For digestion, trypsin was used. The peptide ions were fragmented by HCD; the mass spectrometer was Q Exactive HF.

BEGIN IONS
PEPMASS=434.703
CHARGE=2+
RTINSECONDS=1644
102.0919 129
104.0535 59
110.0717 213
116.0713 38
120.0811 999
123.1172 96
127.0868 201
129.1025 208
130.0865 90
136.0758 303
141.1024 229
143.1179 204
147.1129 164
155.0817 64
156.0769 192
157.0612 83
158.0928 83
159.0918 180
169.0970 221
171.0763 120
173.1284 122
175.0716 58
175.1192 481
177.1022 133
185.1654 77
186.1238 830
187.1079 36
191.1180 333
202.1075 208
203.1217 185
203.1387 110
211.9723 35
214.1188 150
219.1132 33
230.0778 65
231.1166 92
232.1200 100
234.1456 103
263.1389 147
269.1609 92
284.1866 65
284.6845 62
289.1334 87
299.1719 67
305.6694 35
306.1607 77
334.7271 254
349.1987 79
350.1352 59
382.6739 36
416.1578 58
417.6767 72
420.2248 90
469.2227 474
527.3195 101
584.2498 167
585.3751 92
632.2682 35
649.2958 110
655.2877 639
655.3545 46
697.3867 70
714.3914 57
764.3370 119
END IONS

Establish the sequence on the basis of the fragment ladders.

The precursor is at m/z 434.703, its charge is 2+, and its neutral mass is 867.391 Da.

y series, read from the C-terminus, starting from water plus a proton (19.018):
y1 175.1192: +156.1014 = R
y2 306.1607: +131.0415 = M
y3 469.2227: +163.0620 = Y
y4 584.2498: +115.0271 = D
y5 655.2877: +71.0379 = A
The last y ion falls 213.11 short of MH+, which corresponds to tentatively G + R, or N + V, order unknown

Reading, N- to C-terminus: <213.11>ADYMR (unresolved stretches are given as masses).

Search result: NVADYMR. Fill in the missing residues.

NV weighs 213.111, for the gap of 213.11.
The peptide's calculated mass is 867.391 Da.

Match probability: 99%
Assigned peaks:
| m/z | ion |
|---|---|
| 175.1192 | y1 |
| 306.1607 | y2 |
| 469.2227 | y3 |
| 584.2498 | y4 |
| 655.2877 | y5 |
| 214.1188 | b2 |
| 158.0928 | y1-NH3 |
| 289.1334 | y2-NH3 |
| 186.1238 | a2 |
| 350.1352 | int ADY |
| 104.0535 | imm. M |
| 136.0758 | imm. Y |